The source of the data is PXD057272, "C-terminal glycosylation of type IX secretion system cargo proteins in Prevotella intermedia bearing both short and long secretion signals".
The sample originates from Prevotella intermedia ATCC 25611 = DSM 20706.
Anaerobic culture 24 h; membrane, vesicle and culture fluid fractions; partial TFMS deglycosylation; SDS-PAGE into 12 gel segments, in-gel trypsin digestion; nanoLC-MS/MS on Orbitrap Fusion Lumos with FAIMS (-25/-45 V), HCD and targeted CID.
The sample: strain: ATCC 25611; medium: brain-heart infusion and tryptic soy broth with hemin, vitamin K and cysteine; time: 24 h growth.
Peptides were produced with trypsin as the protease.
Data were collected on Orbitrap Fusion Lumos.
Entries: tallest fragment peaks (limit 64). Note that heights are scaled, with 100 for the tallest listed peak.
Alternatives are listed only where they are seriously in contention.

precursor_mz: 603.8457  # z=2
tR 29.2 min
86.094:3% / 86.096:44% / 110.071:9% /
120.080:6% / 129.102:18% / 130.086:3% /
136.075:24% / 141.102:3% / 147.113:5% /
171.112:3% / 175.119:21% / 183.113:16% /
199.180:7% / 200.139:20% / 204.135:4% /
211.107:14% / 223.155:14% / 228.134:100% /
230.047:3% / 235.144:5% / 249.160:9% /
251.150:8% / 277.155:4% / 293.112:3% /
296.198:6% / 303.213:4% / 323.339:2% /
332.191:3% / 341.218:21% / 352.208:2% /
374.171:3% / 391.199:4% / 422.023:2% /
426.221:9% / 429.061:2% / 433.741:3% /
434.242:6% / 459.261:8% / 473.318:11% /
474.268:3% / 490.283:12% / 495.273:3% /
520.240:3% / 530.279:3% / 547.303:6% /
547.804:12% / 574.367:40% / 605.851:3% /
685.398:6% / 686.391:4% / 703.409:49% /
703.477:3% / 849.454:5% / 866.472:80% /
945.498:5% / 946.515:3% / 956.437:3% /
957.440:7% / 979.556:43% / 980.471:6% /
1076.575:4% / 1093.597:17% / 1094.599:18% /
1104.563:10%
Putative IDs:
  INLYETGLKR (prob. 0.99)
Mods: none
Monoisotopic mass: 1205.6768 Da
Error: +0.0 ppm
Share of listed intensity explained: 73%
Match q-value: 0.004
Termini: one end was not made by the enzyme
Order not fixed by the main ion series: G7-L8
Assignments: 86.10 Imm-L/I, 136.08 Imm-Y, 171.11 int(GL), 175.12 y1, 200.14 a2, 211.11 b2-NH3, 228.13 b2, 249.16 int(LY-CO), 277.16 int(LY), 293.11 int(YE), 303.21 y2, 341.22 b3, 352.21 y6++, 391.20 int(NLY), 433.74 y7++, 473.32 y4, 490.28 y8++, 520.24 int(NLYE), 547.30 y9++, 574.37 y5, 685.40 y6-H2O, 703.41 y6, 849.45 y7-NH3, 866.47 y7, 979.56 y8, 1076.58 y9-NH3, 1093.60 y9, 1094.60 y9 isotope